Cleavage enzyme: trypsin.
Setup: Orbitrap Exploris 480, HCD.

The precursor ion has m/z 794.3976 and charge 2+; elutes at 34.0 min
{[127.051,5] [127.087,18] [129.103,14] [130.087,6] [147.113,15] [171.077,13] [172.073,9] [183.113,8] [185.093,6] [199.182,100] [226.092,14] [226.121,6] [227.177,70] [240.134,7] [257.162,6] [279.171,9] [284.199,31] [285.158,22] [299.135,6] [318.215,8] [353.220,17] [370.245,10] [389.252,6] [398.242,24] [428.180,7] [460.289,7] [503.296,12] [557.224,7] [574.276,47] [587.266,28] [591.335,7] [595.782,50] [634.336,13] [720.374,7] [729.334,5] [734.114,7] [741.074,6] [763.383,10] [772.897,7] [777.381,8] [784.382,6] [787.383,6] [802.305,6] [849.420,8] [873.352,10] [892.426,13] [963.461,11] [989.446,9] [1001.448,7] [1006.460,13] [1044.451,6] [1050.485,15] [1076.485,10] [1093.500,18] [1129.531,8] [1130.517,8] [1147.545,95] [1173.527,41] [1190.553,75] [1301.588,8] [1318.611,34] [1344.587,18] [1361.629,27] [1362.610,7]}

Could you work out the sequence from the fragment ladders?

In neutral form, the 2+ precursor at m/z 794.3976 has a mass of 1586.781 Da.

y-ion ladder, read starting at the C-terminus, from H2O plus a proton (19.018):
y1 147.113: +128.095 = K
y2 318.215: +171.102 = K(+43.01)
y3 389.252: +71.037 = A
y4 503.296: +114.044 = N
y5 634.336: +131.040 = M
y6 763.383: +129.047 = E
y7 892.426: +129.043 = E
y8 1006.460: +114.034 = N
y9 1093.500: +87.040 = S
y10 1190.553: +97.053 = P
y12 1361.629: +171.076 = a gap that may be G + N (this step gives no order)
Delta (MH+ - last y): 226.16 = a gap consistent with L/I + L/I

In the b series, reading runs from the N-terminus and begins at a proton (1.007):
b2 227.177: +226.170 = a gap consistent with L/I + L/I
b3 284.199: +57.022 = G
b4 398.242: +114.043 = N

What the steps support is [226.170]GNPSNEEMNAK(+43.01)K; they leave the rest open.

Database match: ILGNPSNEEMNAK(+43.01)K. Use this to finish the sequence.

226.170 Da is IL, whose residues add up to 226.168.
Calculated mass 1586.772 Da; observed 1586.781 Da.

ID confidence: very likely, 90%
Annotation:
- a2, 199.182
- y10, 1190.553
- b2, 227.177
- y10²⁺, 595.782
- y10-NH3, 1173.527
- b3, 284.199
- y10-NH3²⁺, 587.266
- y12, 1361.629
- b4, 398.242
- internal LGN, 285.158
- y9, 1093.500
- y12-NH3, 1344.587
- y1, 147.113
- y1-H2O, 129.103
- y8, 1006.460
- y5, 634.336
- y7, 892.426
- y4, 503.296
- y6, 763.383
- y9-NH3, 1076.485
- a4, 370.245
- internal GN, 172.073
- y8-NH3, 989.446
- y2, 318.215
- internal PSNE, 428.180
- internal PSNEE, 557.224
- internal NPS, 299.135
- y3, 389.252
- y1-NH3, 130.087
- internal PS, 185.093
- y13-NH3²⁺, 729.334